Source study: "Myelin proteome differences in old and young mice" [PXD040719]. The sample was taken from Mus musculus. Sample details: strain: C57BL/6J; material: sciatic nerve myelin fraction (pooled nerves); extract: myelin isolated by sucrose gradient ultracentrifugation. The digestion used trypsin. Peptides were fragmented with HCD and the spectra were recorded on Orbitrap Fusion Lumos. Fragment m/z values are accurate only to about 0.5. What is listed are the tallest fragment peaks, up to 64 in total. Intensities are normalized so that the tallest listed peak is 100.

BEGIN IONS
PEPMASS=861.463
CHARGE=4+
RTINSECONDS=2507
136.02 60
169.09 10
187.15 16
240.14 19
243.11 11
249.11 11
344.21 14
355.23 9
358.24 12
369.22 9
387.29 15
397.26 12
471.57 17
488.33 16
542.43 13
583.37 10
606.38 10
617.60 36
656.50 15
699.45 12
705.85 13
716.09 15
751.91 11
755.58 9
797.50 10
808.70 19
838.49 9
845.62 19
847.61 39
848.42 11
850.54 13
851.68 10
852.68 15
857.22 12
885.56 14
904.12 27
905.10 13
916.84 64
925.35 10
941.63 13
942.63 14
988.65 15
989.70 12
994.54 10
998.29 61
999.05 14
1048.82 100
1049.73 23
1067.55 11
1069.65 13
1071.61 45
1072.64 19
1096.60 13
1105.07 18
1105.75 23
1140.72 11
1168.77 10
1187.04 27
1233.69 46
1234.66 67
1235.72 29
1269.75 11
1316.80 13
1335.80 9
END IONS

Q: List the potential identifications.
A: IPFLATGGQGEYLTYICLSVTNKKPTQASITK
Chance of being right: 99%

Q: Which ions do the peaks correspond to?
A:
mz,ion
845.62,y8
1316.80,y12
808.70,y15++
916.84,y17++
998.29,y18++
1048.82,y19++
1187.04,y21++
358.24,b3
471.57,b4
542.43,b5
885.56,b9
942.63,b10
1071.61,b11
1234.66,b12
344.21,y3-NH3
857.22,precursor-H2O++++
136.02,immonium Y
1072.64,b11 M+1

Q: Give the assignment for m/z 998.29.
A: The m/z 998.29 peak is y18++, meaning the last 18 residues (YICLSVTNKKPTQASITK), charge 2+.